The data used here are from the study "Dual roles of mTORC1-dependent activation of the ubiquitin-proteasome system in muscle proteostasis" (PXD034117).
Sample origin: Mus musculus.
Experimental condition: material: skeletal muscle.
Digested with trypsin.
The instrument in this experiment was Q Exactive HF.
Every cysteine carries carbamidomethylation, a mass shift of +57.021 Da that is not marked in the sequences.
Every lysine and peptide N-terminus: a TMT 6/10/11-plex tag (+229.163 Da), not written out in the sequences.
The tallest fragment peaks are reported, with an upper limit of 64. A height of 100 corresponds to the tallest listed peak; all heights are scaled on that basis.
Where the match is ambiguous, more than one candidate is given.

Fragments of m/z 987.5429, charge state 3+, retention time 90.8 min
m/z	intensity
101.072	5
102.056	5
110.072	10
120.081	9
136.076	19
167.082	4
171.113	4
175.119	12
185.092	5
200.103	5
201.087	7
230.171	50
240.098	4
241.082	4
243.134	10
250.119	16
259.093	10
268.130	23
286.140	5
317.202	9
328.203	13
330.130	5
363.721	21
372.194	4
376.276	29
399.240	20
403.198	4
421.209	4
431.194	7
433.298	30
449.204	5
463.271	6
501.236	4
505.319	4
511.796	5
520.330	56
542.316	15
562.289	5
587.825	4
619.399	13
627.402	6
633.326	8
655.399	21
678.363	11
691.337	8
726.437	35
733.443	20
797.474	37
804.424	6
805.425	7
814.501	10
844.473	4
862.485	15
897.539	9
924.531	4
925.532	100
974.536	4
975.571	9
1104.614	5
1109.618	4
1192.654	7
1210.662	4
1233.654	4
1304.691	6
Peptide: SPQLAAQPSTYLAVAEELENVSGK (0.99)
Modifications: only the fixed ones
Elemental formula: C125[13C]8H216N30[15N]2O43
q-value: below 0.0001
From protein: Retinol dehydrogenase 13 (Rdh13, Q8CEE7)
Species: Mus musculus
Neutral mass: 2959.607 Da
Residues the ladder does not order: P2-Q3, P8-S9, Y11-V14
Assigned peaks:
101.072	5	Imm-Q
102.056	5	Imm-E
110.072	10	none
120.081	9	none
136.076	19	Imm-Y
167.082	4	internal PS-H2O
171.113	4	internal AV
175.119	12	none
185.092	5	internal PS
200.103	5	internal AQ
201.087	7	internal AE
230.171	50	cleaved tag
240.098	4	none
241.082	4	internal EE-H2O
243.134	10	internal EL
250.119	16	none
259.093	10	internal EE
268.130	23	internal PST-H2O
286.140	5	internal PST
317.202	9	b1
328.203	13	none
330.130	5	internal AEE
363.721	21	none
372.194	4	none
376.276	29	y1
399.240	20	none
403.198	4	none
421.209	4	none
431.194	7	none
433.298	30	y2
449.204	5	internal PSTY
463.271	6	none
501.236	4	none
505.319	4	none
511.796	5	none
520.330	56	y3
542.316	15	b3
562.289	5	internal PSTYL
587.825	4	none
619.399	13	y4
627.402	6	a4
633.326	8	internal PSTYLA
655.399	21	b4
678.363	11	none
691.337	8	none
726.437	35	b5
733.443	20	y5
797.474	37	b6
804.424	6	none
805.425	7	none
814.501	10	none
844.473	4	y6-H2O
862.485	15	y6
897.539	9	a7
924.531	4	none
925.532	100	b7
974.536	4	none
975.571	9	y7
1104.614	5	y8
1109.618	4	b9
1192.654	7	b10-H2O
1210.662	4	b10
1233.654	4	y9
1304.691	6	y10